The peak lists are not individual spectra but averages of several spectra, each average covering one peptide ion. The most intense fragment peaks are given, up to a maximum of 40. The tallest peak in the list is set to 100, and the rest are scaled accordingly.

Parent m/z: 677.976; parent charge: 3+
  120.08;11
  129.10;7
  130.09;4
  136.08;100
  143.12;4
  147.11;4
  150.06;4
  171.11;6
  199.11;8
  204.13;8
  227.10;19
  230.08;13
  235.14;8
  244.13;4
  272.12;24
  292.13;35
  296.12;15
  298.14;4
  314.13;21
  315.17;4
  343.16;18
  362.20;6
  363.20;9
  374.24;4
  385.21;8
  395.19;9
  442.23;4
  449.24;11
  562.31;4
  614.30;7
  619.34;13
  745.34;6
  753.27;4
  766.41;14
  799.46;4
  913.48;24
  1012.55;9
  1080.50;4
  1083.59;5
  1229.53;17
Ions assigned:
imm Y 136.08
b3+ 292.13
PES internal 314.13
y10+ 1229.53
PES-H2O internal 296.12
imm F 120.08
PLEHH internal 614.30
PLEHHM internal 745.34
y6+ 753.27
y1+ 150.06
Peptide: AGYVPESVPLEHHMFGMM
Est. probability: 60%

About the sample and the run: The sample was prepared from Escherichia coli. Note that fragmentation was by HCD.